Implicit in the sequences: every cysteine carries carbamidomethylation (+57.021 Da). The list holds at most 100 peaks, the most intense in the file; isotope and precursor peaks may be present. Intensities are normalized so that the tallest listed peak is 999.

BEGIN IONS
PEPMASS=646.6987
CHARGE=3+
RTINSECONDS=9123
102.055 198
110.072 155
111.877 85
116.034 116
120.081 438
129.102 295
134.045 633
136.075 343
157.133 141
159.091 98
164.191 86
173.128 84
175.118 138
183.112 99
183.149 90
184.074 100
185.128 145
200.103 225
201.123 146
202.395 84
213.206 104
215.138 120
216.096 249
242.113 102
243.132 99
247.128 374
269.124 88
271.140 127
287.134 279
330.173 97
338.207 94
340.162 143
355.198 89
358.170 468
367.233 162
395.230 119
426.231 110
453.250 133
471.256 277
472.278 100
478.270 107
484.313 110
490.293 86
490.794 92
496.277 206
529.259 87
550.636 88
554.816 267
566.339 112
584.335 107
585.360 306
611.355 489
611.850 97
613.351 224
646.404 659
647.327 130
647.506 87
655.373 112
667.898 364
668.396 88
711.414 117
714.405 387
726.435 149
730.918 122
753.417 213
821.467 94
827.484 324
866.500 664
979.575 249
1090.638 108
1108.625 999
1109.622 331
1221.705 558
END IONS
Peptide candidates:
#1 [-17.0265]-QAVITKELIEIISGAAALD (prob. 99%)
Explained intensity: 56%
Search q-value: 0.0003
Precursor neutral mass: 1937.074 Da
Order not fixed by the main ion series: Q1-I4, K6-E7, G14-A17
Ions assigned: imm. E 102.06, y1-H2O 116.03, y1 134.05, internal-AL-CO 157.13, internal-IS-CO 173.13, internal-IS-H2O 183.11, internal-AL 185.13, internal-GAA 200.10, internal-IS 201.12, internal-IT 215.14, internal-SGA 216.10, internal-EL 243.13, y2 247.13, internal-GAAA 271.14, internal-SGAA 287.13, a4 367.23, b4 395.23, internal-ITKE 472.28, b5-H2O 478.27, internal-KELI 484.31, b9++ 490.29, b9++ iso1 490.79, b5 496.28, b10++ 554.82, b11++ 611.36, b12++ 667.90, b12++ iso1 668.40, b13++ 711.41, b14-H2O++ 730.92, b7 753.42, b8 866.50, b9 979.58, b10 1108.63, b10 iso1 1109.62, b11 1221.71

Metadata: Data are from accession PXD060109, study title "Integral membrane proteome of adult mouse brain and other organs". Sample: Mus musculus. Sample conditions: genotype: wild type; material: spleen; extract: integral membrane fraction (carbonate-extracted); time: adult. The proteins were cleaved with trypsin.